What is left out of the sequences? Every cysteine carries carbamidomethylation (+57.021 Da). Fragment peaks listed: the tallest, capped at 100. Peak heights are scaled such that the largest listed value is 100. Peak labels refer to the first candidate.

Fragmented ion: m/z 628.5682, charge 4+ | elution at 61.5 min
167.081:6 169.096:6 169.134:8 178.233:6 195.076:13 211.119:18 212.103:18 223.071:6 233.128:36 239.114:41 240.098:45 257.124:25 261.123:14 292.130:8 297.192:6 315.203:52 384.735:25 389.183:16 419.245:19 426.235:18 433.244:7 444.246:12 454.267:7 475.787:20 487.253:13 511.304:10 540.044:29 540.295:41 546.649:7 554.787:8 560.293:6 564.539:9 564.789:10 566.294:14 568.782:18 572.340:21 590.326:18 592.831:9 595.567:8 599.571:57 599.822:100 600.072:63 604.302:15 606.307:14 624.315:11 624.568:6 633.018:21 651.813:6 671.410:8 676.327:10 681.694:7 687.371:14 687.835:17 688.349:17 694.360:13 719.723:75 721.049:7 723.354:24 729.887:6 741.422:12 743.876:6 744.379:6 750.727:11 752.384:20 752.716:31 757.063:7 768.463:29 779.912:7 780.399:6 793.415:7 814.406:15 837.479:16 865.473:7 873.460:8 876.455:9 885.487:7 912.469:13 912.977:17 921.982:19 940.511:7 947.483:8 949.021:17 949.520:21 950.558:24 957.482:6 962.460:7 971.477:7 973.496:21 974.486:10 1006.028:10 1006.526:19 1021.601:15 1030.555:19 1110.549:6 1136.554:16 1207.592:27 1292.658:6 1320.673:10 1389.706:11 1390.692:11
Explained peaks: 315.203 -> y3 +PAK; 444.246 -> y4 +E; 572.340 -> y5 +K; 671.410 -> y6 +V; 768.463 -> y7 +P; 384.735 -> y7²⁺; 560.293 -> y10²⁺ +ALS(+79.97); 752.384 -> y19³⁺; 564.539 -> y19⁴⁺; 257.124 -> b2 +QQ; 297.192 -> y3-H2O; 426.235 -> y4-H2O; 837.479 -> y8-H3PO4; 419.245 -> y8-H3PO4²⁺; 950.558 -> y9-H3PO4; 475.787 -> y9-H3PO4²⁺; 1021.601 -> y10-H3PO4; 511.304 -> y10-H3PO4²⁺; 592.831 -> y11-H3PO4²⁺; 741.422 -> y14-H3PO4²⁺; 949.021 -> y17-H3PO4²⁺; 1030.555 -> y18-H3PO4²⁺; 239.114 -> b2-H2O; 240.098 -> b2-NH3; 606.307 -> b10-H2O²⁺; 687.835 -> b11-H2O²⁺; 723.354 -> b12-H2O²⁺; 624.315 -> prec-NH3⁴⁺; 389.183 -> internal QPY; 454.267 -> internal PVKE; 676.327 -> internal PYQMR; 564.789 -> y19⁴⁺ M+1; 624.568 -> prec-NH3⁴⁺ M+1; 752.716 -> y19³⁺ M+1; 949.520 -> y17-H3PO4²⁺ M+1
Plausible peptides:
- QQPYQMRPSLYALS(+79.97)PVKEPAK - high
PTMs: phosphorylation on S14 | Elemental formula: C110H176N29O34PS | Calculated monoisotopic mass: 2510.2393 Da | Precursor mass error: +1.8 ppm | Share of listed intensity explained: 39% | Bond coverage: 7 of 20 | Source protein: Synaptopodin (Synpo, Q8CC35) | Precursor neutral mass: 2510.244 Da

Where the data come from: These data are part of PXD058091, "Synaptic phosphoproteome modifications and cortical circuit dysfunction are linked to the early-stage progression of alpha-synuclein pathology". The sample analysed here came from Mus musculus. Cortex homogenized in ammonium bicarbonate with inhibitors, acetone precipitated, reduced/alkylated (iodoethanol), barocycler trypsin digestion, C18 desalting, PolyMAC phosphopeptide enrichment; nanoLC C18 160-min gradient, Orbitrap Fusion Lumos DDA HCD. Proteolytic enzyme: trypsin. MS instrument: Orbitrap Fusion Lumos | fragmentation: HCD.